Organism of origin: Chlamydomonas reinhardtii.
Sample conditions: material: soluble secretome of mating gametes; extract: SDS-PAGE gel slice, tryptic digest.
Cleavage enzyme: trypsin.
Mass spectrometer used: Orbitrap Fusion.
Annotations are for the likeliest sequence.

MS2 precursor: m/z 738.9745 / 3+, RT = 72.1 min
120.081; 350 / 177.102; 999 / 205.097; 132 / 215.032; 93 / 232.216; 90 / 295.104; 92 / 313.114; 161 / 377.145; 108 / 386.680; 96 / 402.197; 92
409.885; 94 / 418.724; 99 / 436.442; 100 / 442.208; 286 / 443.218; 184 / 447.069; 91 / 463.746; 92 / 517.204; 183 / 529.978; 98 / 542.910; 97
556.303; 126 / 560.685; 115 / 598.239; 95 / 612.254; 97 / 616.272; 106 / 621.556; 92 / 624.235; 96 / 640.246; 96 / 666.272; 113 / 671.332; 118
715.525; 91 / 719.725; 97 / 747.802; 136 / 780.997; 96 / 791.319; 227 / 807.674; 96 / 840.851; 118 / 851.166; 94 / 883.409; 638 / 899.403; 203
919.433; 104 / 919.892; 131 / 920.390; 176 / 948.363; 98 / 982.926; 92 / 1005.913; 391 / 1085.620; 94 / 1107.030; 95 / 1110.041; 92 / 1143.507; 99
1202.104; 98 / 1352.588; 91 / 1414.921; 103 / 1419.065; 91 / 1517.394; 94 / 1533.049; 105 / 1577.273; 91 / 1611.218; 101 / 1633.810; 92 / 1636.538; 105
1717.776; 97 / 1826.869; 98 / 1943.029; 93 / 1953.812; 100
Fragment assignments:
443.218	y3
556.303	y4
671.332	y5
883.409	y7
442.208	y7²⁺
666.272	y11²⁺
747.802	y12²⁺
791.319	y13²⁺
840.851	y14²⁺
919.892	y16²⁺
1953.812	y17
1005.913	y18²⁺
205.097	b2
377.145	b4
517.204	b6-H2O
616.272	b7-H2O
177.102	a2
120.081	Imm-F
920.390	y16²⁺ isotope
Match: GFGDGTVSYGM[+15.9949]EDPDDIHMR, 0.99
Elemental formula: C92H135N25O35S2
Explained intensity: 51%
Bond coverage: 11 of 19
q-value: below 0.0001
Protein match: Ubiquitin-conjugating enzyme E2 isoform (UBCX, Q8VZX3)
Species: Chlamydomonas reinhardtii